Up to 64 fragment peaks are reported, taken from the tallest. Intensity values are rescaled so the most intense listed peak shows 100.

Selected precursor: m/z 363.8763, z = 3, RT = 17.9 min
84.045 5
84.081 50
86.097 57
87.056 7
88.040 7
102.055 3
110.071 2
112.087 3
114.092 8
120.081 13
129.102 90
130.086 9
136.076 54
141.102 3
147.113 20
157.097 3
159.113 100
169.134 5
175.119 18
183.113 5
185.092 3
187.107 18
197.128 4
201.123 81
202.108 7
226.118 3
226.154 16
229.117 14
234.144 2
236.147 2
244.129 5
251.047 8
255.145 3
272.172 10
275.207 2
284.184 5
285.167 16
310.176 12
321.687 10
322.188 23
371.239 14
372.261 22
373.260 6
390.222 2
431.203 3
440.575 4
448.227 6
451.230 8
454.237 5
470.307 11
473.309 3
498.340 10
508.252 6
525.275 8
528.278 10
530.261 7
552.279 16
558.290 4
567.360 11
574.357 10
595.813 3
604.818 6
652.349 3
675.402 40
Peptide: SVDITTTPKK
How sure: 0.99
Next best: none
Molecular formula: C47H84N12O17
Theoretical neutral mass: 1088.6077 Da
Error: -0.6 ppm
Explained intensity: 46%
Bond coverage: 7 of 9
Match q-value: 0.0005
From protein: Uncharacterized protein (100119412, A0A7M7G403)
Organism: Nasonia vitripennis
Explained peaks:
159.113 a2
129.102 y1-H2O
86.097 imm L/I
84.081 imm K-NH3
675.402 y6
372.261 y3
147.113 y1
187.107 b2
574.357 y5
130.086 y1-NH3
88.040 imm D
473.309 y4
275.207 y2

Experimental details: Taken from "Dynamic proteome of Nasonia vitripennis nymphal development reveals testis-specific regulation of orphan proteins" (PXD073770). Taxon: Nasonia vitripennis. The proteins underwent trypsin digestion. Recorded on Q Exactive HF.